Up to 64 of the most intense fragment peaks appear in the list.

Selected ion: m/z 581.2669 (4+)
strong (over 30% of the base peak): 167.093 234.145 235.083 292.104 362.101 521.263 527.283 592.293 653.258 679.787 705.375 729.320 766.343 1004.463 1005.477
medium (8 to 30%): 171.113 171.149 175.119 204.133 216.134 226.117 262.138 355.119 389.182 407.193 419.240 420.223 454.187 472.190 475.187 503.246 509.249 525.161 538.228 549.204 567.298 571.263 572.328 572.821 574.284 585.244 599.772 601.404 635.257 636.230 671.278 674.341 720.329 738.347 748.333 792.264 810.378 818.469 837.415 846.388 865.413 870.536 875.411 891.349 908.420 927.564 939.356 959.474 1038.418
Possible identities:
1. KYDMDLVVC(+57.02)GHH(+57.02)QDFWSK - 0.85
Mods: carbamidomethylation on C9 and carbamidomethylation on H12; Calculated mass: 2321.0358 Da; Error: +1.2 ppm; Explained intensity: 49%; Backbone bonds with an ion: 13 of 17; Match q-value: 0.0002; Observed mass: 2321.038 Da
Fragment assignments: 653.26 is b5, 766.34 is b6, 234.15 is y2, 679.79 is y10^2, 729.32 is y11^2, 1004.46 is y7, 362.10 is internal DMD, 420.22 is y3, 738.35 is a6, 407.19 is b3, 865.41 is b7, 567.30 is y4, 599.77 is y9^2, 216.13 is y2-H2O, 538.23 is b4, 671.28 is y10-NH3^2, 837.42 is a7, 748.33 is b6-H2O, 810.38 is y6, 355.12 is internal C(+57.02)GH, 636.23 is b5-NH3, 571.26 is y8^2, 525.16 is internal YDMD, 389.18 is b3-H2O, 454.19 is internal VC(+57.02)GH, 475.19 is internal DMDL, 585.24 is internal H(+57.02)QDF

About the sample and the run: The biological material was derived from Escherichia coli. Digestion: trypsin. The mass spectrometer used was Q Exactive, with HCD as the fragmentation method.